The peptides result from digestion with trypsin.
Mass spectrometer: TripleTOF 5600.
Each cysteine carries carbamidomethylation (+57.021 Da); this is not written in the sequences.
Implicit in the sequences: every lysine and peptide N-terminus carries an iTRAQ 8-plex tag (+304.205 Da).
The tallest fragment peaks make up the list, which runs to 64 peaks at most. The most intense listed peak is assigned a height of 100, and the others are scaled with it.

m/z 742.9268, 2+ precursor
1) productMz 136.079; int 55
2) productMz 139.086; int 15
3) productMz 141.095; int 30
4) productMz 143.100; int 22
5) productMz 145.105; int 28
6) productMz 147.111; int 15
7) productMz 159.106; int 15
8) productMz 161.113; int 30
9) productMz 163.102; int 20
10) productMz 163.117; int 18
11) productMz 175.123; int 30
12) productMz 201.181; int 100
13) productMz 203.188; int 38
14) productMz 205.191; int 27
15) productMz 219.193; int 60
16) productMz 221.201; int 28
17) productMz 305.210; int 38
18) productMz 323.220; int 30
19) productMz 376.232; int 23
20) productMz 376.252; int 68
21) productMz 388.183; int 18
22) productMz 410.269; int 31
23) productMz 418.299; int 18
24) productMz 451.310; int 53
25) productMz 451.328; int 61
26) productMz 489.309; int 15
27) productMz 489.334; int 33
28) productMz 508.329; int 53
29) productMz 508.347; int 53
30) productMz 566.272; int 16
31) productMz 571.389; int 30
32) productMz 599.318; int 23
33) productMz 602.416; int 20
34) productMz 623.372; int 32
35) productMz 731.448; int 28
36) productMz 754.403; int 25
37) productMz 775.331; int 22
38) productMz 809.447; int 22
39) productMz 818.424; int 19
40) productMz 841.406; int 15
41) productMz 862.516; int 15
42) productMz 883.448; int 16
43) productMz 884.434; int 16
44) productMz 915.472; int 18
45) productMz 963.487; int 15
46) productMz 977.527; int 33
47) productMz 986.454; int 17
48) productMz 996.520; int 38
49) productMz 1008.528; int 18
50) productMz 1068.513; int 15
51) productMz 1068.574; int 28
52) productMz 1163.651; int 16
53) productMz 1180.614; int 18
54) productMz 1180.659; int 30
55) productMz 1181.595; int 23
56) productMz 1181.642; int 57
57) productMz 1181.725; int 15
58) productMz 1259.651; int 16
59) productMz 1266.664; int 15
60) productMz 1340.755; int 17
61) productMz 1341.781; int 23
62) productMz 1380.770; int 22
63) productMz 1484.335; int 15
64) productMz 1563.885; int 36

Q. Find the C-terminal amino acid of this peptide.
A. Residue: lysine (K).

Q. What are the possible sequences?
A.
  ALLEMN[Deamidated]GK 0.99

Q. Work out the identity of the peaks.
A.
451.310 → y1
508.347 → y2
623.372 → y3
754.403 → y4
883.448 → y5
996.520 → y6
376.252 → b1
489.334 → b2
602.416 → b3
731.448 → b4
862.516 → b5
977.527 → b6
305.210 → tag ion

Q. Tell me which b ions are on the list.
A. b1, b2, b3, b4, b5 and b6.

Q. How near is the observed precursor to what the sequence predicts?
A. We calculate m/z 742.9338, so the error is -9.4 ppm.

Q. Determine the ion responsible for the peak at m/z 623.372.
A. m/z 623.372 is assigned as y3, that is, the last 3 residues (NGK), charge 1+.

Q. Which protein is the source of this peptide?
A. Polyadenylate-binding protein (Ahy_B10g103251, A0A444X3D0), residues 369 to 376.